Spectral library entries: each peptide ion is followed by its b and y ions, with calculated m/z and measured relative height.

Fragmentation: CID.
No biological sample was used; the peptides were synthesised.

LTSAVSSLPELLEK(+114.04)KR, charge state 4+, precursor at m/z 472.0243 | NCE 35
• 215.139=0.020 "b(2)"
• 373.208=0.030 "b(4)"
• 376.224=0.330 "y(8)+++"
• 413.919=0.040 "y(9)+++"
• 442.930=0.040 "y(10)+++"
• 504.963=0.010 "y(12)+++"
• 515.306=0.020 "y(7)++"
• 557.653=0.070 "y(14)+++"
• 563.833=1.000 "y(8)++"
• 591.335=0.030 "y(15)+++"
• 620.375=0.050 "y(9)++"
• 646.341=0.080 "b(7)"
• 663.891=0.050 "y(10)++"
• 707.407=0.100 "y(11)++"
• 756.941=0.020 "y(12)++"
• 759.425=0.010 "b(8)"

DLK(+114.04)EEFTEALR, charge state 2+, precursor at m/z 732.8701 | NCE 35
• 288.203=0.050 "y(2)"
• 359.240=0.100 "y(3)"
• 365.174=0.010 "b(5)++"
• 471.256=0.400 "b(3)"
• 488.283=0.100 "y(4)"
• 489.232=0.030 "b(7)++"
• 589.330=0.220 "y(5)"
• 600.299=0.120 "b(4)"
• 618.815=1.000 "y(9)++"
• 675.357=0.450 "y(10)++"
• 736.399=0.040 "y(6)"
• 865.441=0.360 "y(7)"
• 876.410=0.070 "b(6)"
• 977.457=0.070 "b(7)"
• 994.484=0.700 "y(8)"
• 1106.500=0.050 "b(8)"
• 1177.537=0.040 "b(9)"
• 1236.622=0.020 "y(9)"
• 1290.621=0.060 "b(10)"

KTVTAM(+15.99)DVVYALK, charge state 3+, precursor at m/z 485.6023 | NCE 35
• 147.113=0.010 "y(1)"
• 230.150=0.010 "b(2)"
• 247.652=0.020 "y(4)++"
• 260.197=0.030 "y(2)"
• 297.186=0.040 "y(5)++"
• 324.673=0.250 "b(6)++"
• 329.218=0.060 "b(3)"
• 331.234=0.050 "y(3)"
• 346.721=0.050 "y(6)++"
• 382.186=0.120 "b(7)++"
• 404.234=0.060 "y(7)++"
• 430.266=0.040 "b(4)"
• 431.721=0.630 "b(8)++"
• 477.752=0.200 "y(8)++"
• 494.297=0.280 "y(4)"
• 501.303=0.130 "b(5)"
• 513.270=0.060 "y(9)++"
• 562.786=0.040 "b(10)++"
• 563.794=0.070 "y(10)++"
• 593.366=1.000 "y(5)"
• 598.305=0.060 "b(11)++"
• 613.328=0.030 "y(11)++"
• 648.339=0.060 "b(6)"
• 654.847=0.080 "b(12)++"
• 663.852=0.030 "y(12)++"
• 692.434=0.070 "y(6)"
• 763.365=0.160 "b(7)"
• 807.461=0.220 "y(7)"
• 862.434=0.060 "b(8)"
• 961.502=0.010 "b(9)"

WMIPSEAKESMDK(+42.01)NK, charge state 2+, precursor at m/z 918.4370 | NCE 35
• 318.127=0.190 "b(2)"
• 431.261=0.250 "y(3)"
• 511.253=0.010 "y(8)++"
• 546.288=0.060 "y(4)"
• 611.293=0.020 "y(10)++"
• 645.797=0.020 "b(11)++"
• 654.809=0.020 "y(11)++"
• 677.329=0.040 "y(5)"
• 703.335=0.870 "y(12)++"
• 744.339=0.040 "b(6)"
• 759.877=0.660 "y(13)++"
• 764.361=0.150 "y(6)"
• 788.363=0.030 "b(13)++"
• 815.376=0.040 "b(7)"
• 825.397=0.050 "y(14)++"
• 845.384=0.040 "b(14)++"
• 893.403=0.160 "y(7)"
• 943.471=0.020 "b(8)"
• 1021.498=0.120 "y(8)"
• 1072.513=0.050 "b(9)"
• 1092.535=0.160 "y(9)"
• 1159.545=0.030 "b(10)"
• 1221.578=0.020 "y(10)"
• 1290.586=0.030 "b(11)"
• 1308.610=0.050 "y(11)"
• 1405.663=1.000 "y(12)"
• 1518.747=0.040 "y(13)"
• 1575.718=0.020 "b(13)"
• 1689.761=0.020 "b(14)"

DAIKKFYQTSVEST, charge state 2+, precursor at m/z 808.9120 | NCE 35
• 300.155=0.160 "b(3)"
• 336.140=0.040 "y(3)"
• 428.250=0.030 "b(4)"
• 433.742=0.020 "b(7)++"
• 435.209=0.040 "y(4)"
• 497.771=0.010 "b(8)++"
• 522.241=0.080 "y(5)"
• 548.295=0.080 "b(9)++"
• 556.345=0.210 "b(5)"
• 591.811=0.070 "b(10)++"
• 595.290=0.040 "y(10)++"
• 623.288=0.290 "y(6)"
• 641.346=0.210 "b(11)++"
• 659.338=0.210 "y(11)++"
• 703.414=0.400 "b(6)"
• 705.867=0.780 "b(12)++"
• 715.880=0.230 "y(12)++"
• 749.383=0.950 "b(13)++"
• 751.347=1.000 "y(7)"
• 866.477=0.410 "b(7)"
• 914.410=0.160 "y(8)"
• 994.536=0.530 "b(8)"
• 1061.479=0.090 "y(9)"
• 1095.583=0.410 "b(9)"
• 1182.615=0.200 "b(10)"
• 1189.573=0.300 "y(10)"
• 1281.684=0.320 "b(11)"
• 1317.668=0.110 "y(11)"
• 1410.726=0.070 "b(12)"

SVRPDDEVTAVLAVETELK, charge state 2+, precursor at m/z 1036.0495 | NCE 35
• 343.209=0.110 "b(3)"
• 389.239=0.030 "y(3)"
• 490.287=0.270 "y(4)"
• 500.241=0.020 "b(9)++"
• 535.759=0.120 "b(10)++"
• 536.816=0.020 "y(10)++"
• 555.289=0.560 "b(5)"
• 585.293=0.240 "b(11)++"
• 619.330=0.310 "y(5)"
• 636.874=0.010 "y(12)++"
• 641.836=0.180 "b(12)++"
• 670.315=1.000 "b(6)"
• 677.354=0.330 "b(13)++"
• 701.395=0.010 "y(13)++"
• 718.398=0.280 "y(6)"
• 726.888=0.090 "b(14)++"
• 758.909=0.010 "y(14)++"
• 789.435=0.360 "y(7)"
• 791.410=0.040 "b(15)++"
• 799.358=0.230 "b(7)"
• 816.422=0.020 "y(15)++"
• 841.933=0.060 "b(16)++"
• 864.949=0.200 "y(16)++"
• 898.427=0.230 "b(8)"
• 902.519=0.510 "y(8)"
• 906.455=0.140 "b(17)++"
• 942.999=0.310 "y(17)++"
• 962.997=0.040 "b(18)++"
• 992.534=0.120 "y(18)++"
• 999.474=0.170 "b(9)"
• 1001.588=0.230 "y(9)"
• 1070.511=0.380 "b(10)"
• 1072.625=0.130 "y(10)"
• 1169.580=0.790 "b(11)"
• 1173.672=0.230 "y(11)"
• 1272.741=0.180 "y(12)"
• 1282.664=0.640 "b(12)"
• 1353.701=0.680 "b(13)"
• 1401.784=0.900 "y(13)"
• 1452.769=0.660 "b(14)"
• 1516.810=0.540 "y(14)"
• 1581.812=0.450 "b(15)"
• 1631.837=0.020 "y(15)"
• 1682.859=0.100 "b(16)"
• 1728.890=0.460 "y(16)"
• 1811.902=0.390 "b(17)"
• 1924.986=0.140 "b(18)"